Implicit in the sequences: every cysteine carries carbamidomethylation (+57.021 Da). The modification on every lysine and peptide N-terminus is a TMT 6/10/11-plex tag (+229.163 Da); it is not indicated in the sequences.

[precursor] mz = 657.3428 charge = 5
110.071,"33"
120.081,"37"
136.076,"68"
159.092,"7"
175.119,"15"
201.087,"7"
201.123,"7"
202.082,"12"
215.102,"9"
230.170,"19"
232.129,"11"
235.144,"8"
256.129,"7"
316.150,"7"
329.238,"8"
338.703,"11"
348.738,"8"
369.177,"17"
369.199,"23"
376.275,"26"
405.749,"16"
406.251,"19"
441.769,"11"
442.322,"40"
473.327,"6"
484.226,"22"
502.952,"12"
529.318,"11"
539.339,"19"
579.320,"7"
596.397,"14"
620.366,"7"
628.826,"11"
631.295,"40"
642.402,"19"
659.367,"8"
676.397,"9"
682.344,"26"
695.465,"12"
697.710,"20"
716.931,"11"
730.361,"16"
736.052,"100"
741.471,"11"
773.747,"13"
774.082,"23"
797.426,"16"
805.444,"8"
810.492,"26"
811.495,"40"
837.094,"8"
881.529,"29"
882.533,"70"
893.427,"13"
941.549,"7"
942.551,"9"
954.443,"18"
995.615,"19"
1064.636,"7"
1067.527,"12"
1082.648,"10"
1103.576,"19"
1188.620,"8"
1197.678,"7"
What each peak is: 175.119 [y1], 369.199 [y3], 484.226 [y4], 631.295 [y5], 316.150 [y5^2], 730.361 [y6], 893.427 [y7], 329.238 [b1], 502.952 [b11^3], 659.367 [b16^3], 697.710 [b17^3], 1103.576 [b18^2], 736.052 [b18^3], 773.747 [b19^3], 797.426 [b20^3], 215.102 [int DV], 110.071 [imm(H)], 120.081 [imm(F)], 136.076 [imm(Y)], 159.092 [imm(W)], 230.170 [intact tag], 774.082 [b19^3 13C]
Candidate: VGWARPELRPDVELGADDLAYVFN[+0.9840]GHR (prob. 90%)
Explained intensity: 45%
Cleavages seen: 12 of 26
Order not fixed by the main ion series: G2-D11, V12-A16, G25-H26

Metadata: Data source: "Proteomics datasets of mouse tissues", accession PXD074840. The biological material was derived from Mus musculus. Sample details: strain: C57BL/6N; sex: male and female mixed in TMT set. Digestion protease: trypsin. Tandem mass spectra were obtained on Orbitrap Exploris 240 by means of HCD fragmentation.